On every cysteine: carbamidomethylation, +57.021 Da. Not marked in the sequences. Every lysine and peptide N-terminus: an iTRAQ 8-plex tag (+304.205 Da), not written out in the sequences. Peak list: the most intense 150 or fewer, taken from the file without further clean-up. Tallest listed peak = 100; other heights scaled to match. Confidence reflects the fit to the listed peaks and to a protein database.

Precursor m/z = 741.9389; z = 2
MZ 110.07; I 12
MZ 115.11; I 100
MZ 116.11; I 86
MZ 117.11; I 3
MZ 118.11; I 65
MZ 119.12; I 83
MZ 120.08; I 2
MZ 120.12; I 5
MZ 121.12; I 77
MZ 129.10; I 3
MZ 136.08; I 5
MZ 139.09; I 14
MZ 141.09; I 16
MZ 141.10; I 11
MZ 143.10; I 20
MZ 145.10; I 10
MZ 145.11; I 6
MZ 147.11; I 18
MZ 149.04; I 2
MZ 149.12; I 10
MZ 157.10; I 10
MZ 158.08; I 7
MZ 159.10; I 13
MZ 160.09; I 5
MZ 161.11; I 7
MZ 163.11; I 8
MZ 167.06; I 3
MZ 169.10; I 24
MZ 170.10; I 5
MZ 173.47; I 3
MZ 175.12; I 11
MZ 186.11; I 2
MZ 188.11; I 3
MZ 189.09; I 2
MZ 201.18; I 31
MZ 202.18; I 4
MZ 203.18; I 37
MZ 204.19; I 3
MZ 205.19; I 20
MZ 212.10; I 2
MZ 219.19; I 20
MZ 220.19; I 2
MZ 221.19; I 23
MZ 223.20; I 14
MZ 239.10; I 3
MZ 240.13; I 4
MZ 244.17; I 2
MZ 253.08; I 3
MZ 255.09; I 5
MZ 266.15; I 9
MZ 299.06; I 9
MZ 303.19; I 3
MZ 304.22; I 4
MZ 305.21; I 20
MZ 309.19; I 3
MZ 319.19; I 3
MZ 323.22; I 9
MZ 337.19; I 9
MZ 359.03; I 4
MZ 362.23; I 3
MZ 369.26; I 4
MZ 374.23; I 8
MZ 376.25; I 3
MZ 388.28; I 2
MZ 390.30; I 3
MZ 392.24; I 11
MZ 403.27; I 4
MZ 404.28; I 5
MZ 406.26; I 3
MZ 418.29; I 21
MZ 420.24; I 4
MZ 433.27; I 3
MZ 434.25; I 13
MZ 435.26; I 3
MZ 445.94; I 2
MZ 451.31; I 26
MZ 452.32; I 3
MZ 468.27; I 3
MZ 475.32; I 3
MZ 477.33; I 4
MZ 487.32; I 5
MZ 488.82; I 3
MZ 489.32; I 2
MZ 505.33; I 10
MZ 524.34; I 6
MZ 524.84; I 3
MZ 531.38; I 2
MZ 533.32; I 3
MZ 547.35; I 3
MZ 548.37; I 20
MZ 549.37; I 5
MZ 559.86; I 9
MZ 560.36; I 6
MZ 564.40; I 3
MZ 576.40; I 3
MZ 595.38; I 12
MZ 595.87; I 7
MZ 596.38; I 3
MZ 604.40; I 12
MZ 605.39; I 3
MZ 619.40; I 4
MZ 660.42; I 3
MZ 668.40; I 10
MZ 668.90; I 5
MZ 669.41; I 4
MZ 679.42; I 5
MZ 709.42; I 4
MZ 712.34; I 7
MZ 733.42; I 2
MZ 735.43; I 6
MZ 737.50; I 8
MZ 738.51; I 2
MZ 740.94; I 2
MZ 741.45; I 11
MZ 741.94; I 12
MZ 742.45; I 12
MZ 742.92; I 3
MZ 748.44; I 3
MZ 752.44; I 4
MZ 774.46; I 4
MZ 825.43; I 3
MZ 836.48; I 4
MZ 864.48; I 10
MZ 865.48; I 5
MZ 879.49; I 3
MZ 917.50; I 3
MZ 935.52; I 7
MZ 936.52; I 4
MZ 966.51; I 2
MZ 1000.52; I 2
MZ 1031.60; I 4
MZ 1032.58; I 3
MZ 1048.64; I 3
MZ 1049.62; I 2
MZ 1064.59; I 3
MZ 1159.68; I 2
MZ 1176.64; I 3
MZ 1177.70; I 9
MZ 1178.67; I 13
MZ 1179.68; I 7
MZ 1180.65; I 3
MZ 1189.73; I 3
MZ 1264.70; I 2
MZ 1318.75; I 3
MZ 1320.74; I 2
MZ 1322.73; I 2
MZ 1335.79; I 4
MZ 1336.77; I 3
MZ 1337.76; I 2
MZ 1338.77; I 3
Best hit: SLVMEAPK (99%)
Modified residues: only the fixed ones | Formula: C52[13C]14H115N15[15N]2O18S | Monoisotopic mass: 1481.8737 Da | Matched intensity: 43% | Order not shown by the fragments: none
Peaks accounted for: 115.11 is reporter ion, 116.11 is reporter ion, 117.11 is reporter ion, 118.11 is reporter ion, 119.12 is reporter ion, 120.12 is reporter ion, 121.12 is reporter ion, 392.24 is b(1), 451.31 is y(1), 452.32 is y(1) 13C, 477.33 is a(2), 487.32 is b(2)-H2O, 505.33 is b(2), 548.37 is y(2), 549.37 is y(2) 13C, 576.40 is a(3), 604.40 is b(3), 605.39 is b(3) 13C, 619.40 is y(3), 733.42 is p-NH3++, 735.43 is b(4), 741.94 is p++, 742.45 is p++ 13C, 748.44 is y(4), 836.48 is a(5), 864.48 is b(5), 865.48 is b(5) 13C, 879.49 is y(5), 917.50 is b(6)-H2O, 935.52 is b(6), 936.52 is b(6) 13C, 1032.58 is b(7)

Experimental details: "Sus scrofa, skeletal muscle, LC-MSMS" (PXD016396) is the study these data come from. Taxonomy: Sus scrofa domesticus. For digestion, trypsin was used. The mass spectrometer used was Orbitrap Fusion, with HCD as the fragmentation method.